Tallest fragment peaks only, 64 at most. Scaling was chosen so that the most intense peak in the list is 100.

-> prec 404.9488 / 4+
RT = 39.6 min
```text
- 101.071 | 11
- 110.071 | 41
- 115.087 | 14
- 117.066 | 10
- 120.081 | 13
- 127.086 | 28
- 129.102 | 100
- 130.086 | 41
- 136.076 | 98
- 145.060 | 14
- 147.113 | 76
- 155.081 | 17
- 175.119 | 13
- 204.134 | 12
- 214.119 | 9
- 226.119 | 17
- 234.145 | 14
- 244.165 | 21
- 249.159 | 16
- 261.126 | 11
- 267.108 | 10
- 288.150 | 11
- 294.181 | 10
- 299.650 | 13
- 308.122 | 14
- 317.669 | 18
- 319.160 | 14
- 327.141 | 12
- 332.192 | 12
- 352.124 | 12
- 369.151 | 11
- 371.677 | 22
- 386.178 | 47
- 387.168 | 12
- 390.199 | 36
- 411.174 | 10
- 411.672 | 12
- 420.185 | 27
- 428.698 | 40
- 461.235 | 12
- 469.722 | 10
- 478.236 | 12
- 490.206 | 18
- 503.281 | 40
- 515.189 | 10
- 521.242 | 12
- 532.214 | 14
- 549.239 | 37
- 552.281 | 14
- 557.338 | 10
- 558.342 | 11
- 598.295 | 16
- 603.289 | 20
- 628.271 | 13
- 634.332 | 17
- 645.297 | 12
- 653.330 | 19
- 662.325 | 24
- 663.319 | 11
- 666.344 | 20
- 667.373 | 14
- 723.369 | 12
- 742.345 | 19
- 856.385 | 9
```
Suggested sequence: NDRYIVNGSHEANK
Assignment confidence: 0.99
Monoisotopic mass: 1615.7703 Da
Mass error: -2.6 ppm
Matched intensity: 59%
Bonds covered: 9 of 13
Taxon: Homo sapiens
Observed mass: 1615.766 Da
Ion assignments:
```text
- 101.071 | 11 (?)
- 110.071 | 41 (Imm-H)
- 115.087 | 14 (?)
- 117.066 | 10 (internal GS-CO)
- 120.081 | 13 (?)
- 127.086 | 28 (?)
- 129.102 | 100 (y1-H2O)
- 130.086 | 41 (y1-NH3)
- 136.076 | 98 (Imm-Y)
- 145.060 | 14 (internal GS)
- 147.113 | 76 (y1)
- 155.081 | 17 (?)
- 175.119 | 13 (?)
- 204.134 | 12 (?)
- 214.119 | 9 (internal VN)
- 226.119 | 17 (?)
- 234.145 | 14 (?)
- 244.165 | 21 (?)
- 249.159 | 16 (?)
- 261.126 | 11 (?)
- 267.108 | 10 (internal HE)
- 288.150 | 11 (?)
- 294.181 | 10 (?)
- 299.650 | 13 (y5++)
- 308.122 | 14 (?)
- 317.669 | 18 (?)
- 319.160 | 14 (y9+++)
- 327.141 | 12 (?)
- 332.192 | 12 (y3)
- 352.124 | 12 (?)
- 369.151 | 11 (b3-NH3)
- 371.677 | 22 (y7++)
- 386.178 | 47 (b3)
- 387.168 | 12 (?)
- 390.199 | 36 (?)
- 411.174 | 10 (?)
- 411.672 | 12 (?)
- 420.185 | 27 (y8-NH3++)
- 428.698 | 40 (y8++)
- 461.235 | 12 (y4)
- 469.722 | 10 (y9-NH3++)
- 478.236 | 12 (y9++)
- 490.206 | 18 (?)
- 503.281 | 40 (?)
- 515.189 | 10 (?)
- 521.242 | 12 (a4)
- 532.214 | 14 (b4-NH3)
- 549.239 | 37 (b4)
- 552.281 | 14 (?)
- 557.338 | 10 (?)
- 558.342 | 11 (?)
- 598.295 | 16 (y5)
- 603.289 | 20 (?)
- 628.271 | 13 (?)
- 634.332 | 17 (a5)
- 645.297 | 12 (b5-NH3)
- 653.330 | 19 (?)
- 662.325 | 24 (b5)
- 663.319 | 11 (?)
- 666.344 | 20 (?)
- 667.373 | 14 (?)
- 723.369 | 12 (?)
- 742.345 | 19 (y7)
- 856.385 | 9 (y8)
```

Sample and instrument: Sample species: Homo sapiens. Conditions of this sample: material: cell line; strain: TYKNUCP. The protease used was trypsin. Fragment ions were generated by HCD.